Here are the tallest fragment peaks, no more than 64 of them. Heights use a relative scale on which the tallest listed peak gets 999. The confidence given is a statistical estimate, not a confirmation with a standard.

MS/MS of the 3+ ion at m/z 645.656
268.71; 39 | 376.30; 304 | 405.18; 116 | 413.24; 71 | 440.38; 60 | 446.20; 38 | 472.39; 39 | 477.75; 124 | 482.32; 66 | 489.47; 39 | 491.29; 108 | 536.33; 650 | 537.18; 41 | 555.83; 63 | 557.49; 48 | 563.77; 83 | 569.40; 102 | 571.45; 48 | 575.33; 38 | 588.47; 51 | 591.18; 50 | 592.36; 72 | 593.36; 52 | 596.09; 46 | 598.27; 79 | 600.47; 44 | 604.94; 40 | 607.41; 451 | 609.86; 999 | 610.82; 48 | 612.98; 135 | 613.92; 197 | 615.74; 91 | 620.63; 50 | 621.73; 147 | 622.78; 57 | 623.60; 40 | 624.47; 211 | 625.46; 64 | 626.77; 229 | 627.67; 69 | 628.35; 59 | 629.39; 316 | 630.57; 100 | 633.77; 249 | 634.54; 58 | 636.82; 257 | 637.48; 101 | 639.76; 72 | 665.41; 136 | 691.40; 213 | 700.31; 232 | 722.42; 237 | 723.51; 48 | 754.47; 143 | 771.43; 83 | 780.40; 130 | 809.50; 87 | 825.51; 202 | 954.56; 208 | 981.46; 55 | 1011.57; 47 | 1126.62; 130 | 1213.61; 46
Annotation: 376.30 is y1+ +K(+229.16), 536.33 is y2+ +C(+57.02), 268.71 is y2++, 665.41 is y3+ +E, 722.42 is y4+ +G, 809.50 is y5+ +S, 405.18 is y5++, 981.46 is y7+ +GD, 491.29 is y7++, 555.83 is y8++ +E, 440.38 is b2+ +(+229.16)-PL, 569.40 is b3+ +E, 754.47 is b5+ +GQ, 825.51 is b6+ +A, 954.56 is b7+ +E, 477.75 is b7++, 1011.57 is b8+ +G, 1126.62 is b9+ +D, 563.77 is b9++, 1213.61 is b10+ +S, 607.41 is b10++, 700.31 is b12++ +GE, 780.40 is b13++ +C(+57.02), 482.32 is y7-H2O++, 626.77 is b11-H2O++, 691.40 is b12-H2O++, 771.43 is b13-H2O++, 537.18 is y2+ isotope, 723.51 is y4+ isotope
Suggested sequence: (+229.16)-PLEGQAEGDSGEC(+57.02)K(+229.16)
Conf.: 99%
Theoretical neutral mass: 1933.9457 Da | Bonds covered: 11 of 13 | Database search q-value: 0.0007 | Protein's organism: Homo sapiens | Observed mass: 1933.946 Da | Order taken from the database: P1-L2, G4-Q5

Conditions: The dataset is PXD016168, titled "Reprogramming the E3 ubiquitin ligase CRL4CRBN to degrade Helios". The sample was sourced from Homo sapiens. Experimental condition: run type: fraction series; strain: Jurkat; material: cells; health: T-cell acute lymphoblastic leukemia cell line; time: 4 hours; tmt channels: vehicle (DMSO) x3, ALV1 1 µM, ALV2 1 µM; fraction: 14. Digested with trypsin. Acquired on Orbitrap Fusion Lumos with CID. Fragments were measured at unit resolution, so match them within 0.5 m/z.